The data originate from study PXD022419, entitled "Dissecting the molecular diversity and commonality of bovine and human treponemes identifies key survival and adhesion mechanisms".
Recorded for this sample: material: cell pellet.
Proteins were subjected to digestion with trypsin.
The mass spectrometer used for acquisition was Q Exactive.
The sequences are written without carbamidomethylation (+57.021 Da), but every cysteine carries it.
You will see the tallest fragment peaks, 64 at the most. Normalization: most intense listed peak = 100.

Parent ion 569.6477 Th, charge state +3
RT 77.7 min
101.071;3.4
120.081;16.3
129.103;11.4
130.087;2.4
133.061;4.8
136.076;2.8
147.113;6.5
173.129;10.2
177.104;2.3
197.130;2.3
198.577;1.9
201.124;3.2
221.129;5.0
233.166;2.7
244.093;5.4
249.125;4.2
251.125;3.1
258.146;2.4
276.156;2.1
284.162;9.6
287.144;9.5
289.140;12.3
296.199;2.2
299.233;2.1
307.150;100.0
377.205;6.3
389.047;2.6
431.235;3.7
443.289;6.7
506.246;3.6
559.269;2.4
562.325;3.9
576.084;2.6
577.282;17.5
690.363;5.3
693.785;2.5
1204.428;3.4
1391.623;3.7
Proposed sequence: ISLTFIVDQIAETEK (very high, 99%)
Modifications: none | Molecular formula: C77H127N17O26 | Theoretical neutral mass: 1705.9138 Da | Share of listed intensity explained: 38% | Bond coverage: 8 of 14 | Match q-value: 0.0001 | Neutral mass: 1705.921 Da | Order not shown by the fragments: I1-S2, L3-F5, I6-Q9
Identified fragments: immonium Q 101.071; immonium F 120.081; y(1)-H2O 129.103; y(1)-NH3 130.087; y(1) 147.113; a(2) 173.129; b(2) 201.124; y(2)-H2O 258.146; y(2) 276.156; y(5)(2+) 289.140; b(3)-H2O 296.199; y(3) 377.205; y(4) 506.246; y(5)-H2O 559.269; b(5) 562.325; y(5) 577.282; y(6) 690.363